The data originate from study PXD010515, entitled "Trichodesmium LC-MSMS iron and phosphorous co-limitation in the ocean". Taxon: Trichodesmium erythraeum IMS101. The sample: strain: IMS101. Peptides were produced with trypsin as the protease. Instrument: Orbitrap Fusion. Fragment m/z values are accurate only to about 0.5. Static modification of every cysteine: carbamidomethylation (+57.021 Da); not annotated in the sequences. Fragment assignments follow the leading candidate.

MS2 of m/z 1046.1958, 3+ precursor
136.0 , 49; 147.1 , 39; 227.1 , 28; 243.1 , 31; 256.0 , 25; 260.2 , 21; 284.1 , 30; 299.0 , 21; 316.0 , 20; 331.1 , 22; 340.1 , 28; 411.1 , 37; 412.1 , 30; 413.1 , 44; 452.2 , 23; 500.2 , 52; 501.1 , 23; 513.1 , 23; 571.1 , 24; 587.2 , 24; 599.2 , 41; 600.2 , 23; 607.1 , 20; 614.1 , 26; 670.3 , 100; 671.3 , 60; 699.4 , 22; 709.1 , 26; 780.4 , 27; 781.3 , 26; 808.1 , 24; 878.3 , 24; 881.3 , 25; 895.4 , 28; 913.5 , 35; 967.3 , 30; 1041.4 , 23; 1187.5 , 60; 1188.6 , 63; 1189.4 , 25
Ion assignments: 147.1 -> y1; 260.2 -> y2; 331.1 -> y3; 670.3 -> y6; 1187.5 -> y10; 500.2 -> b4; 599.2 -> b5; 243.1 -> y2-NH3; 780.4 -> y7-H2O; 895.4 -> y8-NH3; 881.3 -> b8-H2O; 136.0 -> imm(Y); 501.1 -> b4 isotope
ID: SPWEVVNSLYNQQYQIFQNQPELAIK
P(correct): 90%
Modifications: none | Molecular formula: C144H214N36O43 | Monoisotopic mass: 3135.5665 Da | Precursor mass error: -0.3 ppm | Explained intensity: 40% | Backbone bonds with an ion: 7 of 25 | Protein match: Chromosome segregation ATPase-like protein (Tery_1497, Q115P0) | Species: Trichodesmium erythraeum | Measured neutral mass: 3135.566 Da | Residues the ladder does not order: S1-E4, V6-I16, F17-Q20, P21-L23